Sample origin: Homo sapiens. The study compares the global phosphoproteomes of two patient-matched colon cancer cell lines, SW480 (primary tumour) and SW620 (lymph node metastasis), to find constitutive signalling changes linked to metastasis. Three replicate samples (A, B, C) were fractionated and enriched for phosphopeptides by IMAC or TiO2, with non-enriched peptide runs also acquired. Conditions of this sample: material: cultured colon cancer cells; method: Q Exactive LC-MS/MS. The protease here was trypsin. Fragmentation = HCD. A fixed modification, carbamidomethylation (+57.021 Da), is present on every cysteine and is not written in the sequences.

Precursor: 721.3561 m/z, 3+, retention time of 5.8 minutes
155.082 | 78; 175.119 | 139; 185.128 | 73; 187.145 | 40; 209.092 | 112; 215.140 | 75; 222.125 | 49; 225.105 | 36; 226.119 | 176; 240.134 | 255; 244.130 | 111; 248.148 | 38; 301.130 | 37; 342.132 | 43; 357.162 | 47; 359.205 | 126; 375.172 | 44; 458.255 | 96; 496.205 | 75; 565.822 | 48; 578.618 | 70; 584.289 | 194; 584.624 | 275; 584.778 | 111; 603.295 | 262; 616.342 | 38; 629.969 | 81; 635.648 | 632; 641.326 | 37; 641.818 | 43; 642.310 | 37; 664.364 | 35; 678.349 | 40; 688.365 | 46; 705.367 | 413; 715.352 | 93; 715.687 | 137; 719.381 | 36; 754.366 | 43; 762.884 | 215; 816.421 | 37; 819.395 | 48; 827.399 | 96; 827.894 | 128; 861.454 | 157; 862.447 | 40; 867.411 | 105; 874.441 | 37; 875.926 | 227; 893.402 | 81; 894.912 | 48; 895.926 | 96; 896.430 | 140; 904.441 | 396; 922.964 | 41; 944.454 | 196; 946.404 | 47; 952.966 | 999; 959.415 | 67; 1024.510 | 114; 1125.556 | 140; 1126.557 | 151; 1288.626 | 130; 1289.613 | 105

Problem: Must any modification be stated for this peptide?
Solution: No reportable modification.

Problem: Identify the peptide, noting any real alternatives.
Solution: EKPGPEDKLHEQCRPWR
Confidence in the match: 0.99
Not ruled out: none found

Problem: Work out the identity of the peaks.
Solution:
- 155.082: int(PG)
- 175.119: y1
- 240.134: b2-H2O
- 244.130: int(DK)
- 342.132: int(PED)
- 458.255: y3
- 496.205: int(PGPED)
- 584.778: y8^2
- 603.295: y14^3
- 635.648: y15^3
- 641.326: y9^2
- 678.349: y16^3
- 705.367: y10^2
- 715.352: p-H2O^3
- 715.687: p-NH3^3
- 754.366: y11-NH3^2
- 762.884: y11^2
- 827.399: y12^2
- 827.894: y12^2 iso1
- 867.411: y13-NH3^2
- 875.926: y13^2
- 895.926: y14-NH3^2
- 896.430: y14-NH3^2 iso1
- 904.441: y14^2
- 944.454: y15-NH3^2
- 952.966: y15^2